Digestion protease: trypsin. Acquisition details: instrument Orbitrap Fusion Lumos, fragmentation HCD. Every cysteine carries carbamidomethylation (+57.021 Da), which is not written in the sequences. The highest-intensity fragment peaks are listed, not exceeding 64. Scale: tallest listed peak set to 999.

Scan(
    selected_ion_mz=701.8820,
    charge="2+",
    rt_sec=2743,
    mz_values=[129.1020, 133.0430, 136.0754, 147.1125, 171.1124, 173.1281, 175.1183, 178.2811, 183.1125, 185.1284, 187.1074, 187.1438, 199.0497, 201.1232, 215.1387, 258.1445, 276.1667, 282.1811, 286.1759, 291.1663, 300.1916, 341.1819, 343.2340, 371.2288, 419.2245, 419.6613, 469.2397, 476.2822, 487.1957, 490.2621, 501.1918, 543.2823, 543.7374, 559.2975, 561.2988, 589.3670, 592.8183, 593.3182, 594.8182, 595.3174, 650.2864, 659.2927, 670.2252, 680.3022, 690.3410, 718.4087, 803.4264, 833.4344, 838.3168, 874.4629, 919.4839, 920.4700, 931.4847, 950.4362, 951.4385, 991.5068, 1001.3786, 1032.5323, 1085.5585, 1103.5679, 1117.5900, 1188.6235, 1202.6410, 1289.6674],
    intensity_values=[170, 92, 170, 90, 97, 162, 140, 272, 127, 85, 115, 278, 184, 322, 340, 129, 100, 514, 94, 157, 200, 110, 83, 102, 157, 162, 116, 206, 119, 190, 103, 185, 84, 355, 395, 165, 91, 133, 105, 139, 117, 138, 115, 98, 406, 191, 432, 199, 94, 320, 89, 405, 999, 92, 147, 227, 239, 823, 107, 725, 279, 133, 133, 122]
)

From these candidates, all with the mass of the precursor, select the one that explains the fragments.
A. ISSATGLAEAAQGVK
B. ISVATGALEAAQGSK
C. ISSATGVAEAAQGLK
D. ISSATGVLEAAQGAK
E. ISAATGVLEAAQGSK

Choose B, ISVATGALEAAQGSK.

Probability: 0.99
Peak assignments: 147.1125 y1, 291.1663 y3, 419.2245 y4, 490.2621 y5, 561.2988 y6, 690.3410 y7, 803.4264 y8, 874.4629 y9, 931.4847 y10, 1032.5323 y11, 1103.5679 y12, 1202.6410 y13, 1289.6674 y14, 201.1232 b2, 300.1916 b3, 371.2288 b4, 129.1020 y1-H2O, 1085.5585 y12-H2O, 592.8183 y13-H2O²⁺, 183.1125 b2-H2O, 282.1811 b3-H2O, 173.1281 a2, 343.2340 a4, 171.1124 internal-VA, 185.1284 internal-AL, 187.1074 internal-SV, 258.1445 internal-SVA, 593.3182 y13-H2O²⁺ 13C